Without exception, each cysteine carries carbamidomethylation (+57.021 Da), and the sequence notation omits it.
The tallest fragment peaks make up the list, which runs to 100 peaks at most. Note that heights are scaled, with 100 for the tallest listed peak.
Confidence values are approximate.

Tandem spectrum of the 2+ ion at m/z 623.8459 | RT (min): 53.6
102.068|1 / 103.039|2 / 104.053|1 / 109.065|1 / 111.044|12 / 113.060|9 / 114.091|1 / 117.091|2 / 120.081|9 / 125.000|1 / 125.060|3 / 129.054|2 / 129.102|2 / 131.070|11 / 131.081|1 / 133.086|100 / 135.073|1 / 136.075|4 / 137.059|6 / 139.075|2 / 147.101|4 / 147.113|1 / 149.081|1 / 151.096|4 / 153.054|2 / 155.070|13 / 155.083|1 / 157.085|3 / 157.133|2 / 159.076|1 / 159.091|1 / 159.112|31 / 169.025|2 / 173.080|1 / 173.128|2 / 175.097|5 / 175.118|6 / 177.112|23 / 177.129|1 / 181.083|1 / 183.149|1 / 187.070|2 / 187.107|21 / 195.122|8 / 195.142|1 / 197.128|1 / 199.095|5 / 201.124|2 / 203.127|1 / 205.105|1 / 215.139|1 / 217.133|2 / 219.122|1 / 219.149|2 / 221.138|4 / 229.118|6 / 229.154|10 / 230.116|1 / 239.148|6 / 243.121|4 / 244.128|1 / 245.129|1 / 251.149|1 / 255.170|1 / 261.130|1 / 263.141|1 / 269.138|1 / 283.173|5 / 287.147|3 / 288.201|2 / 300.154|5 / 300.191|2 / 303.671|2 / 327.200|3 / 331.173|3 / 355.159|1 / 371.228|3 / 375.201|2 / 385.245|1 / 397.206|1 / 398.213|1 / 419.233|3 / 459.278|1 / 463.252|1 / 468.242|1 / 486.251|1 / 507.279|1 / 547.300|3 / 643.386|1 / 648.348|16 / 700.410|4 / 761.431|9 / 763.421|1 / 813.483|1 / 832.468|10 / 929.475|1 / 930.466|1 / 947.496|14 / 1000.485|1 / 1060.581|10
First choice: SVLDAITQMIR
Match confidence: 0.99
Molecular formula: C53H95N15O17S
Monoisotopic mass: 1245.6751 Da
Precursor mass error: +1.7 ppm
Intensity explained: 28%
Measured neutral mass: 1245.677 Da
Order not shown by the fragments: S1-V2, Q8-M9
Fragment annotation: imm(M) (104.053) | a2 (159.112) | y1 (175.118) | b2 (187.107) | y2 (288.201) | int(LDA) (300.154) | b3 (300.191) | b4-H2O (397.206) | b5-H2O (468.242) | b5 (486.251) | y4 (547.300) | y5 (648.348) | y6 (761.431) | y7 (832.468) | y8-H2O (929.475) | y8-NH3 (930.466) | y8 (947.496) | y9 (1060.581)

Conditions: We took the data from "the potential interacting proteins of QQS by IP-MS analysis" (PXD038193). This one is from Arabidopsis thaliana. Sample details: material: anthers; time: flower stage 12-15; genotype: wild type; extract: anti-FLAG immunoprecipitation. Digest: trypsin. Instrument used: LTQ. Fragmentation used: HCD.